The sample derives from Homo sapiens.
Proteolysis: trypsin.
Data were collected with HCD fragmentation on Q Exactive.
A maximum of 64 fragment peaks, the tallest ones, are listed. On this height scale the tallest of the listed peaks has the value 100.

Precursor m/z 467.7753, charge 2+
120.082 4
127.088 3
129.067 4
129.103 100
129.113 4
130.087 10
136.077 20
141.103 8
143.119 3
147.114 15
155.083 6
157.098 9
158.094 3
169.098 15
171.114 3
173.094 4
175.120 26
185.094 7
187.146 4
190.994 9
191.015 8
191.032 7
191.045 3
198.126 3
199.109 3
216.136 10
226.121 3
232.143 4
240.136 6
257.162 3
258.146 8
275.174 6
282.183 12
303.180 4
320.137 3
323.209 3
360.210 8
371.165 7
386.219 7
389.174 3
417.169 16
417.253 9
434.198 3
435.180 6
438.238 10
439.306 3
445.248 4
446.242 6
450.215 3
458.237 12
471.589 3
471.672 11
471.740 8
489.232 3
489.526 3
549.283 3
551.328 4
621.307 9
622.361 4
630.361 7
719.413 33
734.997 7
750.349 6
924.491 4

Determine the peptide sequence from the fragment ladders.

The precursor ion (m/z 467.7753, charge 2+) has a neutral mass of 933.536 Da.

y ladder from the C-terminus, baseline water + proton = 19.018:
y1 147.114: +128.096 = K
y2 275.174: +128.060 = Q
y3 438.238: +163.064 = Y
y4 551.328: +113.090 = L/I
y5 622.361: +71.033 = A
y6 719.413: +97.052 = P
The gap from the last y ion to the whole peptide (MH+) is 215.13, which corresponds to possibly K + S

Sequence with mass gaps: [gap 215.13]PALYQK. I and L are not distinguished.

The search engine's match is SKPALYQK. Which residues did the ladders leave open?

- SK: calculated 215.127, observed 215.13
The peptide's calculated mass is 933.528 Da.

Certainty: near certain, 99%
Explained peaks:
m/z 129.10: y1-18
m/z 719.41: y6
m/z 136.08: imm(Y)
m/z 147.11: y1
m/z 282.18: int(PAL)
m/z 130.09: y1-17
m/z 216.14: b2
m/z 438.24: y3
m/z 258.15: y2-17
m/z 360.21: y6^2
m/z 275.17: y2
m/z 622.36: y5
m/z 445.25: int(PALY)
m/z 551.33: y4
m/z 199.11: b2-17
m/z 198.13: b2-18
m/z 257.16: y2-18